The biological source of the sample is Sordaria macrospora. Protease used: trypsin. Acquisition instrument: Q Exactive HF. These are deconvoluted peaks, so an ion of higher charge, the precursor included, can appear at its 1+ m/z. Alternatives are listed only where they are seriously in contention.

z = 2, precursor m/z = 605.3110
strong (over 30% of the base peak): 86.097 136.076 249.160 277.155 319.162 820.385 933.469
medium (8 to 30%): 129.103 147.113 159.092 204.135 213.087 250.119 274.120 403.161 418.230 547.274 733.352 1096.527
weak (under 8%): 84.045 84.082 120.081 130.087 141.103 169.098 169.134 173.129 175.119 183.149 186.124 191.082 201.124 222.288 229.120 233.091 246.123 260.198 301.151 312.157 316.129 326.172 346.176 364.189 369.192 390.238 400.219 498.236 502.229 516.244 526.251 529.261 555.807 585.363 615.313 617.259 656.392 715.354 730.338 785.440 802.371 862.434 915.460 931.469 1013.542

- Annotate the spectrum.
  a2 at 249.160 | Y immonium at 136.076 | L/I immonium at 86.097 | b2 at 277.155 | y3 at 319.162 | y7 at 820.385 | y8 at 933.469 | y4 at 418.230 | y2 at 204.135 | y6 at 733.352 | W immonium at 159.092 | y1-H2O at 129.103 | y9 at 1096.527 | y1 at 147.113 | internal-SWE at 403.161 | internal-SW at 274.120 | y5 at 547.274 | internal-LSWE at 516.244 | internal-WE at 316.129 | y8-H2O at 915.460 | internal-LS at 201.124 | K-NH3 immonium at 84.082 | y4-H2O at 400.219 | y3-H2O at 301.151 | y1-NH3 at 130.087 | y5-H2O at 529.261 | y7-H2O at 802.371 | y2-H2O at 186.124 | internal-LS-CO at 173.129 | b3 at 390.238 | internal-SWEV at 502.229 | E-H2O immonium at 84.045 | internal-YLS at 364.189 | internal-YLS-H2O at 346.176 | internal-SW-CO at 246.123 | internal-EV at 229.120

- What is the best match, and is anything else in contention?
  IYLSWEVN[Deamidated]GK
Assignment confidence: 0.99

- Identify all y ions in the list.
  y1, y2, y3, y4, y5, y6, y7, y8 and y9.

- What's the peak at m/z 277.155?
  The ion observed at m/z 277.155 is b2. It represents the first 2 residues (IY), charge 1+.

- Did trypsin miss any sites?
  No missed cleavages.